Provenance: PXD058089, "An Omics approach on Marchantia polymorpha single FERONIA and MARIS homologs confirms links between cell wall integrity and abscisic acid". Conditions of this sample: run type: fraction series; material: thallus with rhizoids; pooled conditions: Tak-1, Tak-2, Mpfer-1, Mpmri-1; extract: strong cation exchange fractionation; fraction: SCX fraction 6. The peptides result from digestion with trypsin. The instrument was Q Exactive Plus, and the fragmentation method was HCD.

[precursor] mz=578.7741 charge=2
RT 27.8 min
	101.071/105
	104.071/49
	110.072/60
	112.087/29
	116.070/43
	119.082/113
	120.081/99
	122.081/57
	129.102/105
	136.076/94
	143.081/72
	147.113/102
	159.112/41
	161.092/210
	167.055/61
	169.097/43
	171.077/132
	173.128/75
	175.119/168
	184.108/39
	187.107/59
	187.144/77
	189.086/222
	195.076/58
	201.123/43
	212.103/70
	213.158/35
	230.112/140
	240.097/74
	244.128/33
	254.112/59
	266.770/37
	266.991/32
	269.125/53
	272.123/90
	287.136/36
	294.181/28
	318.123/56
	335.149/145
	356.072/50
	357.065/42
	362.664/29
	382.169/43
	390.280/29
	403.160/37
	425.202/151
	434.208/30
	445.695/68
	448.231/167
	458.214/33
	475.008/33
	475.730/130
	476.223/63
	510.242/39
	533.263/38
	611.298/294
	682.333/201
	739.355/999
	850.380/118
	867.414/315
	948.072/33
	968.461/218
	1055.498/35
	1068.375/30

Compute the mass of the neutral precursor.
It comes to 1155.534 Da, via (m/z − 1.00728) × 2.

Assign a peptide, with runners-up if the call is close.
TSTQGAYIC[Carbamidomethyl]R (high)

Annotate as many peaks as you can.
101.071: imm Q, 112.087: imm R-NH3, 136.076: imm Y, 161.092: a2, 171.077: b2-H2O, 175.119: y1, 189.086: b2, 212.103: int. TQ-H2O, 230.112: int. TQ, 269.125: int. TQG-H2O, 272.123: b3-H2O, 287.136: int. TQG, 318.123: y2-NH3, 335.149: y2, 434.208: y7 2+, 448.231: y3, 475.730: y8-H2O 2+, 476.223: y8-NH3 2+, 611.298: y4, 682.333: y5, 739.355: y6, 850.380: y7-NH3, 867.414: y7, 968.461: y8, 1055.498: y9